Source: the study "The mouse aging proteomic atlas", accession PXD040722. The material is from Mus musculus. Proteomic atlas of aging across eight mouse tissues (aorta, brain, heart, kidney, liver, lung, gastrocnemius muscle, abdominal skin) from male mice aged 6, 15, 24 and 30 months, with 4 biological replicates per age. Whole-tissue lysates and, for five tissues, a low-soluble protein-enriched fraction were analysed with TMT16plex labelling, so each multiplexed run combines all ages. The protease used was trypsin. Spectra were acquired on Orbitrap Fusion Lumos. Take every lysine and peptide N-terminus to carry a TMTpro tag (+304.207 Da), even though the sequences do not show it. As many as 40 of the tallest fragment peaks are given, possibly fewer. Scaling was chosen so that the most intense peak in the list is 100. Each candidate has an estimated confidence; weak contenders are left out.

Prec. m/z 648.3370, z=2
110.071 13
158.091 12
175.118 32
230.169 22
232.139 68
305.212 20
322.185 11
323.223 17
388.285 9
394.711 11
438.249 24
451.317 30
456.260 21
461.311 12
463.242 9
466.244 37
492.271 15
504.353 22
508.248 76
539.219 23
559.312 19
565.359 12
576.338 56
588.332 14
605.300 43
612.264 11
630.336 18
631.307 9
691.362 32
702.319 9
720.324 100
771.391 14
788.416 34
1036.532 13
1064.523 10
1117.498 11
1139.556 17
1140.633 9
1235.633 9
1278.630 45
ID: RDPDFEGR
Estimated probability: 65%
Also possible: -
Peak labels: y1-NH3 (158.091) | y1 (175.118) | y2 (232.139) | intact tag (305.212) | b4++ (394.711) | b1 (461.311) | y4 (508.248) | b2-NH3 (559.312) | b2 (576.338) | y6-H2O (702.319) | y6 (720.324) | b4-NH3 (771.391) | b4 (788.416) | a6 (1036.532) | b6 (1064.523)